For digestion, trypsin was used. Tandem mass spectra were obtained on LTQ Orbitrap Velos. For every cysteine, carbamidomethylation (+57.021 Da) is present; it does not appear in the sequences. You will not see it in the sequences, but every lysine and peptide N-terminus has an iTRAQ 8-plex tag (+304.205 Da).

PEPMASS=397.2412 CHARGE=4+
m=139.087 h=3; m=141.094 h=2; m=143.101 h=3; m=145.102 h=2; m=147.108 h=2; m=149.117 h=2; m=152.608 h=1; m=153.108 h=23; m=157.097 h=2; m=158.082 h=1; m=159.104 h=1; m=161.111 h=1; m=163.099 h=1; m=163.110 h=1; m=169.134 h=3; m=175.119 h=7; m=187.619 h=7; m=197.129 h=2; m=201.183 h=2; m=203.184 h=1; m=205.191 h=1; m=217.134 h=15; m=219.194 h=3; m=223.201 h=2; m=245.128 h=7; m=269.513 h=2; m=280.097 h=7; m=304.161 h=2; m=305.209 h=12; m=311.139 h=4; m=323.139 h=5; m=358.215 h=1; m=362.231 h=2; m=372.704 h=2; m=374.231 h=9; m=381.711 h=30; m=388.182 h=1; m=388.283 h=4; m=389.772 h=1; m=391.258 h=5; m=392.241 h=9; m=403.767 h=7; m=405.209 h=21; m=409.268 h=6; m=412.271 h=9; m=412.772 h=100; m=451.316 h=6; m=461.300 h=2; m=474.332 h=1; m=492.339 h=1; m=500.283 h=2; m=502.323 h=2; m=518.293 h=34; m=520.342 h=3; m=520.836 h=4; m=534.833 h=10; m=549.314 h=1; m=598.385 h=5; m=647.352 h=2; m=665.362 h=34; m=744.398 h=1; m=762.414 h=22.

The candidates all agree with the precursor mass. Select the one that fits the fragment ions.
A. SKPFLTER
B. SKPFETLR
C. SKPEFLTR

Answer: A
Match counts for b and y ions: 11 for A, 9 for B and 7 for C.

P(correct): 0.99
Fragment ions: 412.772 (b2++), 665.362 (y5+), 518.293 (y4+), 381.711 (y6++), 762.414 (y6+), 405.209 (y3+), 217.134 (internal-PF-CO), 534.833 (b4++), 392.241 (b1+), 245.128 (internal-PF), 403.767 (b2-H2O++), 175.119 (y1+), 304.161 (y2+), 372.704 (y6-H2O++), 461.300 (b3++), 647.352 (y5-H2O+), 500.283 (y4-H2O+), 744.398 (y6-H2O+), 388.182 (y3-NH3+), 358.215 (internal-PFL)